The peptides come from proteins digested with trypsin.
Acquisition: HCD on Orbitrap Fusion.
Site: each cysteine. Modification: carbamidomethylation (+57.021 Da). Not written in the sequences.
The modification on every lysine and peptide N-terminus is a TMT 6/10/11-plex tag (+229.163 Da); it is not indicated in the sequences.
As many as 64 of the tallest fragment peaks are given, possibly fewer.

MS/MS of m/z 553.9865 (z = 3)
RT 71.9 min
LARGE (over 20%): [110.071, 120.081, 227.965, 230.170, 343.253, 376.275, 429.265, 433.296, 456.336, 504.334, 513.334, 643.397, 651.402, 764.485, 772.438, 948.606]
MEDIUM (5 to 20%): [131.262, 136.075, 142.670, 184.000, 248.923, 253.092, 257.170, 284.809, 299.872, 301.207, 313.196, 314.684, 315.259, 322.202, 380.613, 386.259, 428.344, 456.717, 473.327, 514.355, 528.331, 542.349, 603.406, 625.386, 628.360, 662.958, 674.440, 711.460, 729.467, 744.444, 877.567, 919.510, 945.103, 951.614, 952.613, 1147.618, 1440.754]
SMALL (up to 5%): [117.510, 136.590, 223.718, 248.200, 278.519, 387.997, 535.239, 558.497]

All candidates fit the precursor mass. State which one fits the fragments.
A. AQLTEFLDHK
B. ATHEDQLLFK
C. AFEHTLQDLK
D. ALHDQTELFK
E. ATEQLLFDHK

Choose A, AQLTEFLDHK.

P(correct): 0.99
Peak assignments: y1 at 376.275, y2 at 513.334, y2^2 at 257.170, y3 at 628.360, y3^2 at 314.684, b1 at 301.207, b2 at 429.265, b3 at 542.349, b4 at 643.397, b5 at 772.438, b6 at 919.510, b8 at 1147.618, b4-H2O at 625.386, a3 at 514.355, a5 at 744.444, int DH at 253.092, imm H at 110.071, imm F at 120.081, tag ion at 230.170